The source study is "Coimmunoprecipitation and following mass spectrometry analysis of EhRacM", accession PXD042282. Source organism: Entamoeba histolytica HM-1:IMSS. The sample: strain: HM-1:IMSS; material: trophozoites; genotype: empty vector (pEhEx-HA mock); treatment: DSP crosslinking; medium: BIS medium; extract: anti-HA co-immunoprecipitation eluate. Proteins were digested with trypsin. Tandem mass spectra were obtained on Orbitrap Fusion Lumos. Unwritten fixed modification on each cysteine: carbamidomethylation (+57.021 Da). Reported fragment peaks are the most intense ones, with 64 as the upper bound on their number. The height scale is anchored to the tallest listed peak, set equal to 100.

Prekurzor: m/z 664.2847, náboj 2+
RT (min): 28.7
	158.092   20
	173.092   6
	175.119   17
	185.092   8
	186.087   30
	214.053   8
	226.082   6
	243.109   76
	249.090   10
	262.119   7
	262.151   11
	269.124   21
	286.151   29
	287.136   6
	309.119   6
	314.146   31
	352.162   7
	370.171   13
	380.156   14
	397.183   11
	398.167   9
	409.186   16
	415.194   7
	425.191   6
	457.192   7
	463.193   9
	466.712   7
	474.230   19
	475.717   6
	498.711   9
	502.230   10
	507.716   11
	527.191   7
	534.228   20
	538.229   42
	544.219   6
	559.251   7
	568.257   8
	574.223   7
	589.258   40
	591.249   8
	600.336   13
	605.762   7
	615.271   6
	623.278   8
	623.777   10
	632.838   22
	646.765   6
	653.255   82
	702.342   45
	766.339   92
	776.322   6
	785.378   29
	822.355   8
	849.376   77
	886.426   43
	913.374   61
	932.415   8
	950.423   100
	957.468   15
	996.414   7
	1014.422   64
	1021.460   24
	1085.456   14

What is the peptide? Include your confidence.
GANATM[Oxidation]LDEM[Oxidation]SR (99%)

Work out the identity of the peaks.
y8-CH4SO: 950.423
y6: 766.339
y5: 653.255
y7-CH4SO: 849.376
b3: 243.109
y8: 1014.422
y7: 913.374
y6-CH4SO: 702.342
y4: 538.229
y5-CH4SO: 589.258
b4: 314.146
int. AN: 186.087
a4: 286.151
y9-CH4SO: 1021.460
int. NAT-H2O: 269.124
y9-H2O++: 534.228
y1-NH3: 158.092
y4-CH4SO: 474.230
y1: 175.119
y3: 409.186
y9: 1085.456
y8++: 507.716
y2: 262.151
b5-H2O: 397.183
int. TM[Oxidation]: 249.090
b5-NH3: 398.167
y8-H2O++: 498.711
y10-H2O++: 591.249
y7++: 457.192
b5: 415.194
y8-H2O: 996.414
b6-H2O: 544.219
y8-CH4SO++: 475.717
b3-NH3: 226.082
int. AT: 173.092
int. NAT: 287.136
y7-CH4SO++: 425.191

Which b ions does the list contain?
b3, b4 and b5.

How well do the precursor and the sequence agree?
We calculate m/z 664.2845, so the error is +0.3 ppm.